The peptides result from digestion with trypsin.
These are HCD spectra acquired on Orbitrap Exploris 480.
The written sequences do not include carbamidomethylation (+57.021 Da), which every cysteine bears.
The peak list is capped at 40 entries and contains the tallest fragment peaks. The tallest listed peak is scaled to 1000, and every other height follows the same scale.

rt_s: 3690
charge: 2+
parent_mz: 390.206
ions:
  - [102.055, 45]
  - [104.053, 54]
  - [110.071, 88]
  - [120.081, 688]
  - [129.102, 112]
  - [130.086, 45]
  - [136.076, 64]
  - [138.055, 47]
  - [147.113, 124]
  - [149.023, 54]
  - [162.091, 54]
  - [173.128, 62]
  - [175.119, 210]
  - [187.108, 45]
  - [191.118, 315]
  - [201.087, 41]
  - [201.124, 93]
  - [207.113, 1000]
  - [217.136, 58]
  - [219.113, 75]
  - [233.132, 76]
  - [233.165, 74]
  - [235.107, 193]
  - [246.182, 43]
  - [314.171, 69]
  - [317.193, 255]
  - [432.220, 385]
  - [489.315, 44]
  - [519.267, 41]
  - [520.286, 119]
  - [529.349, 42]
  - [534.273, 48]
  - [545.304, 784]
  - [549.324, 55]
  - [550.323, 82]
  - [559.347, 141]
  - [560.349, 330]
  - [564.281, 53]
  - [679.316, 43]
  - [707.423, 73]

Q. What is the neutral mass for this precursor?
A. Neutral mass: 778.397 Da; formula: (m/z − 1.00728) × 2.

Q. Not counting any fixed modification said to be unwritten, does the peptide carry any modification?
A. No, none to report.

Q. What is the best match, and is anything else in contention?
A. SFLDAAR (confidence 0.90)

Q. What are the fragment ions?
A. 207.113 (a2), 545.304 (y5), 120.081 (Imm-F), 432.220 (y4), 317.193 (y3), 175.119 (y1), 235.107 (b2)